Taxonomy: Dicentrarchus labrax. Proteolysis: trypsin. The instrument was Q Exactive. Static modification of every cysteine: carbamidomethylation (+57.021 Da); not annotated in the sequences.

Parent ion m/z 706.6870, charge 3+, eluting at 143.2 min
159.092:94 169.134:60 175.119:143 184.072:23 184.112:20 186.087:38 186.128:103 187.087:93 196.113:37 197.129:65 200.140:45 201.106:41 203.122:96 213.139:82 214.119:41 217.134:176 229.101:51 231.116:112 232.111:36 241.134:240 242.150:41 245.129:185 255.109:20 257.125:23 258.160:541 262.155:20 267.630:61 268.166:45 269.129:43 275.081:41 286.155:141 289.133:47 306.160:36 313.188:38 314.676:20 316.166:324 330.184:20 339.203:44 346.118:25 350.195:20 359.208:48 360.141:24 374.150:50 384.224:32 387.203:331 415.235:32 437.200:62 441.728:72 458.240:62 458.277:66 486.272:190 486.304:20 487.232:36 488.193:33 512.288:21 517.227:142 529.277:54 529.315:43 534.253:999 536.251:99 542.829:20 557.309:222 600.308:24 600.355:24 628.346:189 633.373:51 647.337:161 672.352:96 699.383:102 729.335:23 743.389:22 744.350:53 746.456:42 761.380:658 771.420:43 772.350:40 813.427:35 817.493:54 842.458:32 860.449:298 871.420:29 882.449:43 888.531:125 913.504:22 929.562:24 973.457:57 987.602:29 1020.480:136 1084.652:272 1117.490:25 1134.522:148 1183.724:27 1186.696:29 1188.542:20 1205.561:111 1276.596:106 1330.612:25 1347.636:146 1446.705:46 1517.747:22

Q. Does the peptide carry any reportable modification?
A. The answer is no.

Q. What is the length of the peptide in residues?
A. Peptide length = 19 residues.

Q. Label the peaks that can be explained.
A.
159.092,immonium W
169.134,internal VP-CO
175.119,y1
186.087,internal AN
197.129,internal VP
201.106,internal PM-CO
214.119,internal VN
217.134,internal PF-CO
229.101,internal PM
242.150,internal AAV
245.129,internal PF
257.125,internal AAN
258.160,a2
267.630,y4++
275.081,internal NC
286.155,b2
289.133,y2-NH3
306.160,y2
313.188,internal AAVA
316.166,internal PFA
346.118,internal ANC
360.141,internal PMM
374.150,internal NCV
387.203,internal PFAA
415.235,internal VPFA
437.200,y3
486.272,internal PFAAV
487.232,internal CVNI
488.193,internal NCVN
517.227,y4-NH3
534.253,y4
557.309,internal PFAAVA
647.337,y5
672.352,b6
744.350,y6-NH3
761.380,y6
771.420,b7
842.458,b8
860.449,y7
1020.480,y8
1117.490,y9-NH3
1134.522,y9
1188.542,y10-NH3
1205.561,y10
1276.596,y11
1330.612,y12-NH3
1347.636,y12
1446.705,y13
1517.747,y14

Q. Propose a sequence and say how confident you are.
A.
  WVPFAAVAAANCVNIPMMR [99%]

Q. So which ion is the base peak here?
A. The peak at m/z 534.253 is assigned to y4, which represents the last 4 residues (PMMR), charge 1+.

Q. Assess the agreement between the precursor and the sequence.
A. The computed m/z is 706.6864; the error is therefore +0.9 ppm.

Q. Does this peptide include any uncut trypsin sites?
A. Zero missed sites.